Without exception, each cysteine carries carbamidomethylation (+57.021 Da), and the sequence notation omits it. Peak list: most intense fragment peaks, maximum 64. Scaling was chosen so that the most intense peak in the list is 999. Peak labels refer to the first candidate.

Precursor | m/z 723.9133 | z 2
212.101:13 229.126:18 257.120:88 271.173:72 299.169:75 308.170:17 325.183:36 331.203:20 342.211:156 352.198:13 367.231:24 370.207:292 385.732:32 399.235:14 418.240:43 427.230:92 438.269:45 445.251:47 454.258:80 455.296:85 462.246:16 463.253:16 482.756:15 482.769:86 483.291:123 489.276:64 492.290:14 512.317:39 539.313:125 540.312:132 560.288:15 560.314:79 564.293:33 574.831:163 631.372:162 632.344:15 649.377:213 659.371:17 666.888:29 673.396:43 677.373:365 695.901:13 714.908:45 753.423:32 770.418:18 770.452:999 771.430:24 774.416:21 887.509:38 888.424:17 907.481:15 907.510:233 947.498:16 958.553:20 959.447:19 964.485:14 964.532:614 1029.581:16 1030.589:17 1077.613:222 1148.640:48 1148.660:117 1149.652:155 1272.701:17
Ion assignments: 331.203 y3; 418.240 y4; 489.276 y5; 560.314 y6; 673.396 y7; 770.452 y8; 385.732 y8^2; 907.510 y9; 454.258 y9^2; 964.532 y10; 482.769 y10^2; 1077.613 y11; 539.313 y11^2; 1148.660 y12; 574.831 y12^2; 631.372 y13^2; 666.888 y14^2; 299.169 b4; 370.207 b5; 483.291 b6; 540.312 b7; 677.373 b8; 774.416 b9; 887.509 b10; 958.553 b11; 1029.581 b12; 1272.701 b15; 753.423 y8-17; 445.251 y9-18^2; 947.498 y10-17; 352.198 b5-18; 342.211 a5; 455.296 a6; 512.317 a7; 649.377 a8; 714.908 prec-18^2; 308.170 internal-IGH; 1030.589 b12 M+1
Call: GGAIAIGHPLAASGVR, 0.99
Modifications: none; Chemical formula: C63H107N21O18; Calculated monoisotopic mass: 1445.8103 Da; Precursor error: +1.2 ppm; Share of listed intensity explained: 85%; Cleavages seen: 13 of 15; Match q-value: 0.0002; Protein match: 3-ketoacyl-CoA thiolase (NEF87_001314, A0ABY6HRC0); Location: 384-399; Protein's organism: Candidatus Lokiarchaeum; Neutral mass: 1445.812 Da; Order not fixed by the main ion series: G14-V15

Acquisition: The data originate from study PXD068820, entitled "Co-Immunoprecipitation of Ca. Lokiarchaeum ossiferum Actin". The material is from Candidatus Lokiarchaeum ossiferum. Sample conditions: material: formaldehyde-crosslinked cell lysate; treatment: anti-Lokiactin antibody pull-down; extract: immunoprecipitation, on-bead digest. Peptides were generated by digestion with trypsin. Tandem mass spectra were obtained on timsTOF HT.